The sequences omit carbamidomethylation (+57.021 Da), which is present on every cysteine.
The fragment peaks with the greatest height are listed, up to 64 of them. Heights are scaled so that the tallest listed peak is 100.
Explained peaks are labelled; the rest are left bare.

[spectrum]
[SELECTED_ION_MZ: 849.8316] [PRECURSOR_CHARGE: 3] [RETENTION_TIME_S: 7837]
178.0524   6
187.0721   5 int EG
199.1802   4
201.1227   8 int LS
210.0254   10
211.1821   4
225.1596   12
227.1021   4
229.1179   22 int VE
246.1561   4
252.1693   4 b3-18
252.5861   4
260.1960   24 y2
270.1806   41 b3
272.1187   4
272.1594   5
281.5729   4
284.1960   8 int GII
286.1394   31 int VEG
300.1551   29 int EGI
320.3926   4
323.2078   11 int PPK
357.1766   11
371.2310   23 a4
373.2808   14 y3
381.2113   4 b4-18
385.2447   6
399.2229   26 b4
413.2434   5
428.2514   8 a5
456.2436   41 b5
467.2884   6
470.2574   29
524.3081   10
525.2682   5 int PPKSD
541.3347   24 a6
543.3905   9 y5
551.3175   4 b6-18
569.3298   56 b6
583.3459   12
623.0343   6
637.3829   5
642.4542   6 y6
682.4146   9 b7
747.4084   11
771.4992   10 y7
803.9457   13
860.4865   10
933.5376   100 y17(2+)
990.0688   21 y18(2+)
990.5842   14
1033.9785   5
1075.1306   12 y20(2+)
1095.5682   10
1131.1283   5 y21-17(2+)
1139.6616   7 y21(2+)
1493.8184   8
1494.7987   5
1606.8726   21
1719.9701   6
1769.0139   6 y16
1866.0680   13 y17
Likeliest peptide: AVVEGIIPPKSDLSRVDEVGLLLK - 90%
PTMs: none
Molecular formula: C115H199N29O35
Theoretical neutral mass: 2546.4683 Da
Precursor mass error: +1.8 ppm
Explained intensity: 69%
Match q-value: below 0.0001
Source protein: Uncharacterized protein (LtaPh_0501201, A0A640K9T8)
Protein positions: 32-55
Precursor neutral mass: 2546.473 Da
Stretches of unproven order: A1-V3, P9-D17, G20-L21, L23-K24

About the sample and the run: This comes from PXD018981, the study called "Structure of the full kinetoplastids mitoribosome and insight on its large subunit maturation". The study covers Leishmania tarentolae and Trypanosoma cruzi cruzi. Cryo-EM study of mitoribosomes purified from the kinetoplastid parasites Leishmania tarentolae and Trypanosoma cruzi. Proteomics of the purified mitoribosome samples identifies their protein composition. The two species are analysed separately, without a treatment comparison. enzyme=trypsin. Which instrument and fragmentation? Q Exactive and HCD.